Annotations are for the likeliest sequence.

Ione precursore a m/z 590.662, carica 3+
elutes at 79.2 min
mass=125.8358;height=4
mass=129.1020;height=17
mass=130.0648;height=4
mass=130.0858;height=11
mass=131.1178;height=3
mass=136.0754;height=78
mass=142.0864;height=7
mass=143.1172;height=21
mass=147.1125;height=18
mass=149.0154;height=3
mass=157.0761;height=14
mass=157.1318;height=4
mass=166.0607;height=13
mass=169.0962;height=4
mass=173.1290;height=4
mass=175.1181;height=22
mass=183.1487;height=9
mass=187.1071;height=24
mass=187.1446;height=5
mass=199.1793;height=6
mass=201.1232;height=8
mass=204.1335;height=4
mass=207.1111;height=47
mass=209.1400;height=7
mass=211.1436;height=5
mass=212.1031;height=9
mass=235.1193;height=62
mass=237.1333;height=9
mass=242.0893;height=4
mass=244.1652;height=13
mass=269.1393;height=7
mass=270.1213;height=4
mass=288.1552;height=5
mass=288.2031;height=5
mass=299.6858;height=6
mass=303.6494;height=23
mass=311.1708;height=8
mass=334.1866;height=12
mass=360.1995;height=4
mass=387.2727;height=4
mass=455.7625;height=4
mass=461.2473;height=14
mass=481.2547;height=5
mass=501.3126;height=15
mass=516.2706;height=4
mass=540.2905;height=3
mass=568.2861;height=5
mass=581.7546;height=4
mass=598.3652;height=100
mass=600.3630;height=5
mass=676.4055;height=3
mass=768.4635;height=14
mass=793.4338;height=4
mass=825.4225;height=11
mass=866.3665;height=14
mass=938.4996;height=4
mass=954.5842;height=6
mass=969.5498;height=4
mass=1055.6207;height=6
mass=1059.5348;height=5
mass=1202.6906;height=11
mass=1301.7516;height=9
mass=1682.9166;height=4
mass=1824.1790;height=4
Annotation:
175.12,y1 +R
288.20,y2 +L
387.27,y3 +V
501.31,y4 +N
598.37,y5 +P
299.69,y5^2
768.46,y7 +GI
954.58,y8 +K[Carboxymethyl]
1055.62,y9 +T
1202.69,y10 +F
1301.75,y11 +V
568.29,b5
1059.53,b9
207.11,a2
540.29,a5
183.15,internal-IP-CO
209.14,internal-HV-CO
211.14,internal-IP
212.10,internal-PN
235.12,internal-PH
237.13,internal-HV
288.16,internal-TK[Carboxymethyl]
311.17,internal-PNV
334.19,internal-PHV
481.25,internal-PHVF
136.08,imm(Y)
Match: AYPHVFTK[Carboxymethyl]GIPNVLR [more likely than not]
Neutral mass: 1768.964 Da

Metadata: The study covers Caenorhabditis elegans and Homo sapiens. Protease: trypsin. Fragmentation: HCD; instrument: Q Exactive HF.